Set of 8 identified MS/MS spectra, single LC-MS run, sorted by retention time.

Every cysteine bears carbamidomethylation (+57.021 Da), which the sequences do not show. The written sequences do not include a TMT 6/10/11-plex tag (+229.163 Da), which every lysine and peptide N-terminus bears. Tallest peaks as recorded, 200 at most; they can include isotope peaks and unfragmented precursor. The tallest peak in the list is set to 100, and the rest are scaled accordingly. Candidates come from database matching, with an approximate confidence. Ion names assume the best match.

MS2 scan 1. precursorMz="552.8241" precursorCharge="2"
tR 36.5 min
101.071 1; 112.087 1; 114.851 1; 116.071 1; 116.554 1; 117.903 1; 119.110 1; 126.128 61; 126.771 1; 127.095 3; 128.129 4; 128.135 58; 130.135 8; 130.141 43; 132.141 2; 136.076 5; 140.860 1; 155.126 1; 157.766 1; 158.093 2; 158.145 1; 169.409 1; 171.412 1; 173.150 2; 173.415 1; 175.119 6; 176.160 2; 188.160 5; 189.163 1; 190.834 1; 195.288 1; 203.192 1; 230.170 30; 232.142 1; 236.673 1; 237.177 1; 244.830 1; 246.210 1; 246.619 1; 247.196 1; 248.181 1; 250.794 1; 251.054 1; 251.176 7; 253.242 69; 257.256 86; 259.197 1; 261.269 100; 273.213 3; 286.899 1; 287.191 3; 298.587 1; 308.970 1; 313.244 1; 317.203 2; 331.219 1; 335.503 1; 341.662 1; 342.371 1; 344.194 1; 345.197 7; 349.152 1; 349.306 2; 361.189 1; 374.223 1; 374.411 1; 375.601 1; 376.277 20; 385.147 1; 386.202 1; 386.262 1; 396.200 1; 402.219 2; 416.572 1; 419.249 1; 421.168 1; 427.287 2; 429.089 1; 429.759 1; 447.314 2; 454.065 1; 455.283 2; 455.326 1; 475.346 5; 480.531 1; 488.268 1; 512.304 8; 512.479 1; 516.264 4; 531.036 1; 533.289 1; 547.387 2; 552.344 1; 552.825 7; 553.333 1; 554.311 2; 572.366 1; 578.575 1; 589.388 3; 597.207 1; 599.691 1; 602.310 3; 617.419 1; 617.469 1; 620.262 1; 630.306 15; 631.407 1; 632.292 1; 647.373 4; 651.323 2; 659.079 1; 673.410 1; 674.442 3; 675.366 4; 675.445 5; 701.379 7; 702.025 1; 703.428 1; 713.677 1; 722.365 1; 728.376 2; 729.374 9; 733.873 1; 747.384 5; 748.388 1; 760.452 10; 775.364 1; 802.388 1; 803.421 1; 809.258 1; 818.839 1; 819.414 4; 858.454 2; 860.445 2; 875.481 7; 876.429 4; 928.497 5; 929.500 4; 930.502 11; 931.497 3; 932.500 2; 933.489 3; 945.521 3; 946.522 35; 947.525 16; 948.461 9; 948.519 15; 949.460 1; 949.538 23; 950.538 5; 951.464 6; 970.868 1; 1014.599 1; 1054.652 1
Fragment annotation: 376.277: y1 +K | 475.346: y2 +V | 589.388: y4 +GG | 703.428: y5 +N | 760.452: y6 +G | 345.197: b1 +D | 402.219: b2 +G | 516.264: b3 +N | 630.306: b5 +GG | 729.374: b6 +V | 572.366: y4-NH3 | 317.203: a1 | 374.223: a2 | 488.268: a3 | 602.310: a5 | 701.379: a6 | 552.825: p^2+ | 230.170: whole tag | 126.128: reporter | 128.129: reporter | 128.135: reporter | 130.135: reporter | 130.141: reporter
Top hit: DGNGGVK
Est. probability: 90%
Error: -0.4 ppm | Cleavages seen: 5 of 6 | Order not fixed by the main ion series: none

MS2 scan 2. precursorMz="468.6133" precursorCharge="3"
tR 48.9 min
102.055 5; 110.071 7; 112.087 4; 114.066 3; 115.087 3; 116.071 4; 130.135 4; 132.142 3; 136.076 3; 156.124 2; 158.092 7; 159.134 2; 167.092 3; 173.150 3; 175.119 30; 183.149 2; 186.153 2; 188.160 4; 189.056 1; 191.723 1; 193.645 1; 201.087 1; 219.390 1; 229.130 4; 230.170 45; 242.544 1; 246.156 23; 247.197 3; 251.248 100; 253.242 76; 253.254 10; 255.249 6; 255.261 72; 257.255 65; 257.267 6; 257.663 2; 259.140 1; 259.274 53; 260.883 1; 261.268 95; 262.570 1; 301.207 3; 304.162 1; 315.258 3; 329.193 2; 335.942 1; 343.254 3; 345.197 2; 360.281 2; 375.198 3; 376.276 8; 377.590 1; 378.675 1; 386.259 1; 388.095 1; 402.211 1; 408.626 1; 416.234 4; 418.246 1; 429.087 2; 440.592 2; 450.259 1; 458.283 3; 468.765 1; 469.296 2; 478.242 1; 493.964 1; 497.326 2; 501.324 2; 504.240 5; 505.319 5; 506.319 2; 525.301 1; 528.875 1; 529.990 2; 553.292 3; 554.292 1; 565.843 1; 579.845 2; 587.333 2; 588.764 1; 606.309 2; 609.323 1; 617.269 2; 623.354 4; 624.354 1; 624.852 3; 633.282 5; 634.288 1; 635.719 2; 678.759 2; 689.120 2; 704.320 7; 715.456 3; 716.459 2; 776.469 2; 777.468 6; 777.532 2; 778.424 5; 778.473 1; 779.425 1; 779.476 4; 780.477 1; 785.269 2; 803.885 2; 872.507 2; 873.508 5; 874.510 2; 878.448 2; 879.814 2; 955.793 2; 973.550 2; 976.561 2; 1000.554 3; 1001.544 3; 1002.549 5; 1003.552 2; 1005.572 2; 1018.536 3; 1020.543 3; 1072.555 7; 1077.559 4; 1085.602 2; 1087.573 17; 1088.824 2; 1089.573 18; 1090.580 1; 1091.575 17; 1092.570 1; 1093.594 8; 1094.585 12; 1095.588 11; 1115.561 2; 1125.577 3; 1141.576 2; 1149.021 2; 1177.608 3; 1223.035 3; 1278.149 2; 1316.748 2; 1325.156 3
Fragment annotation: 175.119: y1 +R | 246.156: y2 +A | 375.198: y3 +E | 504.240: y4 +E | 633.282: y5 +E | 704.320: y6 +A | 343.254: b1 +L | 579.845: b6^2+ | 158.092: y1-NH3 | 229.130: y2-NH3 | 315.258: a1 | 102.055: imm E | 112.087: imm R-NH3 | 230.170: whole tag | 130.135: reporter | 634.288: y5 13C
Top hit: LKAEEEAR
Est. probability: 90%
Error: -0.4 ppm | Cleavages seen: 7 of 7 | Order not fixed by the main ion series: none

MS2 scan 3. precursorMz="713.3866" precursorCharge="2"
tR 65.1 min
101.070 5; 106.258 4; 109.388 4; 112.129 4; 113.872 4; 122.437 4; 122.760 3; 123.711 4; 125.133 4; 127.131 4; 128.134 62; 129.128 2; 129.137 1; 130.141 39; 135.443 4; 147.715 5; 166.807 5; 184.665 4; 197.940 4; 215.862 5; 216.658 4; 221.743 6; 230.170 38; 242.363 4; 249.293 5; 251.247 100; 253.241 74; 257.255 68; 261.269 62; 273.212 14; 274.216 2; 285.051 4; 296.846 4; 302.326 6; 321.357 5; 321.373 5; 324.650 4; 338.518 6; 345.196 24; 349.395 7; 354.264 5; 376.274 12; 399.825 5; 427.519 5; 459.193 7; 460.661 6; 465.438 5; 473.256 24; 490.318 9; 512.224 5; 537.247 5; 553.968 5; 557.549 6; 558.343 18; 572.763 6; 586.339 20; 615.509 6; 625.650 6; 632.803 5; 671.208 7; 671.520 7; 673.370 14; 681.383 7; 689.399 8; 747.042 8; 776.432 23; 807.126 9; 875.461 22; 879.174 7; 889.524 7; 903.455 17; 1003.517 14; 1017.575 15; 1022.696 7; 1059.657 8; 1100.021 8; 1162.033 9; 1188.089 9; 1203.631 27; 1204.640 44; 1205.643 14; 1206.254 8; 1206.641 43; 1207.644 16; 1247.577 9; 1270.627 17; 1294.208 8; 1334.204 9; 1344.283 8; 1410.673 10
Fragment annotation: 376.274: y1 +K | 345.196: b1 +D | 473.256: b2 +Q | 586.339: b3 +L | 673.370: b4 +S | 903.455: b6 +TE | 689.399: y4-CH4SO | 776.432: y5-CH4SO | 1017.575: y7-CH4SO | 558.343: a3 | 875.461: a6 | 681.383: p-CH4SO^2+ | 101.070: imm Q | 230.170: whole tag | 127.131: reporter | 128.134: reporter | 129.128: reporter | 129.137: reporter | 130.141: reporter
Top hit: DQLSTEM[Oxidation]K
Est. probability: 90%
Error: -0.0 ppm | Cleavages seen: 6 of 7 | Order not fixed by the main ion series: T5-E6

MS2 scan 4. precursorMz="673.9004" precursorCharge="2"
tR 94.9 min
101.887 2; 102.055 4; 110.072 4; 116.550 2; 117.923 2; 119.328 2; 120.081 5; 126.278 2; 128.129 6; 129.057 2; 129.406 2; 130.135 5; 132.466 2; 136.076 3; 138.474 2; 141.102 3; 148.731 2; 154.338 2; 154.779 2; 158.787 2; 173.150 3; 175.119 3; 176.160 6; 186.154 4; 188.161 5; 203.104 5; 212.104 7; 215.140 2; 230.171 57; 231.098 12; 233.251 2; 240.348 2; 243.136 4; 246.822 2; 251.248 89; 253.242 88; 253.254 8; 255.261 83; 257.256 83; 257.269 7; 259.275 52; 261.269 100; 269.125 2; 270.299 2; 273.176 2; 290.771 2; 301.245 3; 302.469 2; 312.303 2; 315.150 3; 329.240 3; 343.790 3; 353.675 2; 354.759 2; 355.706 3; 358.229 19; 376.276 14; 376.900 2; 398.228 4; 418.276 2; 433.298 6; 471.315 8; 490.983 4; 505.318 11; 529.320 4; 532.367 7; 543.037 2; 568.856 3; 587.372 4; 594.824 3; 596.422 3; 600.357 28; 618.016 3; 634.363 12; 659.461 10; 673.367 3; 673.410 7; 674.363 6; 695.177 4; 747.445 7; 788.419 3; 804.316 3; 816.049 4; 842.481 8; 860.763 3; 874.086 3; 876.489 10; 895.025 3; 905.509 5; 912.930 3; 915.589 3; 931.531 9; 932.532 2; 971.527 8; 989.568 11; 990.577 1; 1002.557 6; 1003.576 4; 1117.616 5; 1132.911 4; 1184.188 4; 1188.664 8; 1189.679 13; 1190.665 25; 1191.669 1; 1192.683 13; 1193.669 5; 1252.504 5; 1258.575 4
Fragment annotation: 376.276: y1 +K | 505.318: y2 +E | 634.363: y3 +E | 747.445: y4 +I | 876.489: y5 +E | 989.568: y6 +I | 358.229: b1 +Q | 471.315: b2 +I | 600.357: b3 +E | 842.481: b5 +IE | 971.527: b6 +E | 102.055: imm E | 230.171: whole tag | 128.129: reporter | 130.135: reporter | 990.577: y6 13C
Top hit: QIEIEEK
Est. probability: 90%
Error: +0.3 ppm | Cleavages seen: 6 of 6 | Order not fixed by the main ion series: none

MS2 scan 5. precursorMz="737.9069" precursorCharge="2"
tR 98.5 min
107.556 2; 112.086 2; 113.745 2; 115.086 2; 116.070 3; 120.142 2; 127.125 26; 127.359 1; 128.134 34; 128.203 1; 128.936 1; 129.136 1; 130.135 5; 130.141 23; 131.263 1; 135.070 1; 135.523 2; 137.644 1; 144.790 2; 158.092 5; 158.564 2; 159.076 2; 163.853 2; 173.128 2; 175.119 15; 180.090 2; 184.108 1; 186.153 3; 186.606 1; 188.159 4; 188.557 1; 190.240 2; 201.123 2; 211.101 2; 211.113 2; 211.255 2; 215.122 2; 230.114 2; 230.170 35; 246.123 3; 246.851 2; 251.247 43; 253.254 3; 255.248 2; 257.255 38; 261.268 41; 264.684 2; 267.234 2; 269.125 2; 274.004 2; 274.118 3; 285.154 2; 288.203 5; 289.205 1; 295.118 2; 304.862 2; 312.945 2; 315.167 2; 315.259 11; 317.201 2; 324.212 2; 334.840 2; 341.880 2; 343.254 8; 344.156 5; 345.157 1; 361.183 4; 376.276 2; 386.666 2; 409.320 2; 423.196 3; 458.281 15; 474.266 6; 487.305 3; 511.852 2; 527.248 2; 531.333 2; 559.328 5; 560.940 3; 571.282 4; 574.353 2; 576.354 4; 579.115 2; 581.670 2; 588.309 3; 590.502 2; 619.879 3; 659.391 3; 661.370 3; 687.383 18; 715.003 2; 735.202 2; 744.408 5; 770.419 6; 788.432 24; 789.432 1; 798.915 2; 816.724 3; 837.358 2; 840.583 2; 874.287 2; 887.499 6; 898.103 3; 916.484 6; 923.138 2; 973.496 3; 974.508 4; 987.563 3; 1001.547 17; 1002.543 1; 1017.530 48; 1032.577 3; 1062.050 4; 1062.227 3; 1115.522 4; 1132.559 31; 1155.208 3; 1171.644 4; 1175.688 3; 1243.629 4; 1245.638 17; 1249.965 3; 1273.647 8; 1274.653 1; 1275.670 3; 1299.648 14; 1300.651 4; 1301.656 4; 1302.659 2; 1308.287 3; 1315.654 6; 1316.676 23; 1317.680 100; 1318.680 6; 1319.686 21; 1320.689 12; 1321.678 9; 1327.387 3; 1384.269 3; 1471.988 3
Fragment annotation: 175.119: y1 +R | 361.183: y3 +GE | 474.266: y4 +I | 588.309: y5 +N | 916.484: y8 +QTV | 1017.530: y9 +T | 1132.559: y10 +D | 343.254: b1 +I | 458.281: b2 +D | 559.328: b3 +T | 687.383: b4 +Q | 788.432: b5 +T | 887.499: b6 +V | 1001.547: b7 +N | 1171.644: b9 +IG | 158.092: y1-NH3 | 344.156: y3-NH3 | 571.282: y5-NH3 | 1115.522: y10-NH3 | 770.419: b5-H2O | 315.259: a1 | 531.333: a3 | 659.391: a4 | 285.154: internal NIG | 315.167: internal TVN | 112.086: imm R-NH3 | 230.170: whole tag | 127.125: reporter | 128.134: reporter | 129.136: reporter | 130.135: reporter | 130.141: reporter | 345.157: y3-NH3 13C | 789.432: b5 13C | 1002.543: b7 13C
Top hit: IDTQTVNIGER
Est. probability: 99%
Error: +0.2 ppm | Cleavages seen: 10 of 10 | Order not fixed by the main ion series: none

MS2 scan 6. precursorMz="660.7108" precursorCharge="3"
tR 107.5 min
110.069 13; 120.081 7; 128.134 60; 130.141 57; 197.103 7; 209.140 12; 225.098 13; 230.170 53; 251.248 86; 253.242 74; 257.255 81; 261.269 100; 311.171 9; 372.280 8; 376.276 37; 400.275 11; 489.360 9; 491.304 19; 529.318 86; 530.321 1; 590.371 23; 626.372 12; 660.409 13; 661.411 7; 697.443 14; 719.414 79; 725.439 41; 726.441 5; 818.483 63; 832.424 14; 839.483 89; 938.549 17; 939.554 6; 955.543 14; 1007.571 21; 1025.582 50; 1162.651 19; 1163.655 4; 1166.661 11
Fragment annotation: 376.276: y1 +K | 491.304: y2 +D | 590.371: y3 +V | 719.414: y4 +E | 818.483: y5 +V | 955.543: y6 +H | 400.275: b2 +GI | 529.318: b3 +E | 626.372: b4 +P | 725.439: b5 +V | 839.483: b6 +N | 938.549: b7 +V | 1025.582: b8 +S | 1162.651: b9 +H | 1007.571: b8-H2O | 372.280: a2 | 697.443: a5 | 197.103: internal SH-CO | 225.098: internal SH | 311.171: internal PVN | 230.170: whole tag | 128.134: reporter | 130.141: reporter | 530.321: b3 13C | 726.441: b5 13C | 939.554: b7 13C | 1163.655: b9 13C
Top hit: GIEPVNVSHVEVDK
Est. probability: 99%
Error: +0.6 ppm | Cleavages seen: 12 of 13 | Order not fixed by the main ion series: G1-I2

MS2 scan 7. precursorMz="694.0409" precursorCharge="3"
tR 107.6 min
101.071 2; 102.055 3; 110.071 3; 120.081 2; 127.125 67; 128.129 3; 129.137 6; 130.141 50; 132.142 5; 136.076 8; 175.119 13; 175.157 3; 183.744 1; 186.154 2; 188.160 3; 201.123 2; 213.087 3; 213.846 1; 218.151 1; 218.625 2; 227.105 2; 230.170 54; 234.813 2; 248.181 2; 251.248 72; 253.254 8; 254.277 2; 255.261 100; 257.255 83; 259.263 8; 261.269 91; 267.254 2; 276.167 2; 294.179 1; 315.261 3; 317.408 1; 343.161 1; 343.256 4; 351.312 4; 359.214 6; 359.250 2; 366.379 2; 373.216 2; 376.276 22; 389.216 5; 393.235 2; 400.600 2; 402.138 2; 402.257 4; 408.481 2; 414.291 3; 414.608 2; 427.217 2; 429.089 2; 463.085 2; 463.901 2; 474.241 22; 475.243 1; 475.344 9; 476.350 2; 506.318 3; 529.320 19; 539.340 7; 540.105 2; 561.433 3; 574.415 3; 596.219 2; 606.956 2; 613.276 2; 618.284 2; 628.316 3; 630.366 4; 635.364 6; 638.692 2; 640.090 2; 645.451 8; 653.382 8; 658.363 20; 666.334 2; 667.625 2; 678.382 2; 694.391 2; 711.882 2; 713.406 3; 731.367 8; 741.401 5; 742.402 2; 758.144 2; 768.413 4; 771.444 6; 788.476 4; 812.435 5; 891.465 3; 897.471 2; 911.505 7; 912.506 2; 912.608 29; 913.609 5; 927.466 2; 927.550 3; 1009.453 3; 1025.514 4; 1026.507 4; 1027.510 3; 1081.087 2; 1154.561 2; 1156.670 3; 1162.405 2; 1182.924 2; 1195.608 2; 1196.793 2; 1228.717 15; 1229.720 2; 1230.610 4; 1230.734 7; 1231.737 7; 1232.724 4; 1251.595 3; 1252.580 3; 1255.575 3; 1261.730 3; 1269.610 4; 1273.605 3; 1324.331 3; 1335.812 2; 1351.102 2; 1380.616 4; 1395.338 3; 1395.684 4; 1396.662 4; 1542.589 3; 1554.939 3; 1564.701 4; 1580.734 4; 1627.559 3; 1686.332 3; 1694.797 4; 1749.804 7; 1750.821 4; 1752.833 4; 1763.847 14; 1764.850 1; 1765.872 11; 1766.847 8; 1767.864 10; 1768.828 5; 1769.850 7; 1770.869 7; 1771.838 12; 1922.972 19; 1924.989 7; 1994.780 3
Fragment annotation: 376.276: y1 +K | 539.340: y2 +Y | 653.382: y3 +N | 768.413: y4 +D | 1025.514: y6 +EQ | 711.882: y9^2+ +LRQ | 343.256: b1 +L | 414.291: b2 +A | 529.320: b3 +D | 658.363: b4 +E | 771.444: b5 +L | 927.550: b6 +R | 359.250: y1-NH3 | 315.261: a1 | 630.366: a4 | 101.071: imm Q | 102.055: imm E | 136.076: imm Y | 230.170: whole tag | 127.125: reporter | 128.129: reporter | 129.137: reporter | 130.141: reporter
Top hit: LADELRQEQDNYK
Est. probability: 90%
Error: +0.3 ppm | Cleavages seen: 11 of 12 | Order not fixed by the main ion series: E8-Q9
Likely also present: NKELEYDLNDVDR [z=3] - 175.119: y1 | 389.216: y3 | 618.284: y5 | 731.367: y6 | 1251.595: y10

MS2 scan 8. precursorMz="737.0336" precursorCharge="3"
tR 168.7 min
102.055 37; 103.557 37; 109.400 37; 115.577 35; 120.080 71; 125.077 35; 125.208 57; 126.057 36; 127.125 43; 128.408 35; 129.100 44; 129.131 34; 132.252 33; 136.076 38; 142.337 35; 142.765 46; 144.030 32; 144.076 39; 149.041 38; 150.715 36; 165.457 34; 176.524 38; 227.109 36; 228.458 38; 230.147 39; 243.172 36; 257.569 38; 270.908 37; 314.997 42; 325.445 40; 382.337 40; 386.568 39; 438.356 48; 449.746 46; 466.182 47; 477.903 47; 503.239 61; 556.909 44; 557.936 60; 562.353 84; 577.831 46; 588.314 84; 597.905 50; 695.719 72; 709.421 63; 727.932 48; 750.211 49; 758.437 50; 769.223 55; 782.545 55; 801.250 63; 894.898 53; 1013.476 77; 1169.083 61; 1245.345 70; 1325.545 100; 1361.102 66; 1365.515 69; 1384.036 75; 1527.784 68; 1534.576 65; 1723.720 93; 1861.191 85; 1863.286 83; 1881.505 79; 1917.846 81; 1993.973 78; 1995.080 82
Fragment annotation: 562.353: y2 +WK | 709.421: y3 +F | 588.314: b3 +TQE | 1013.476: b6 +YFD | 102.055: imm E | 120.080: imm F | 136.076: imm Y | 127.125: reporter | 129.131: reporter
Top hit: TQEYFDEGEATFWK
Est. probability: 90%
Error: +0.4 ppm | Cleavages seen: 4 of 13 | Order not fixed by the main ion series: T1-E3, Y4-D6, E7-T11, W13-K14

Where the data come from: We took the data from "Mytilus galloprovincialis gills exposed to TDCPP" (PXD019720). The sample comes from Mytilus galloprovincialis. The sample: run type: fraction series; material: gills; mixed conditions: control, solvent control (acetone) and TDCPP 10 µg/L at 7 and 28 days; extract: high pH reversed-phase peptide fraction; fraction: fraction 3. The protease used was trypsin. For these measurements the instrument was LTQ Orbitrap Elite.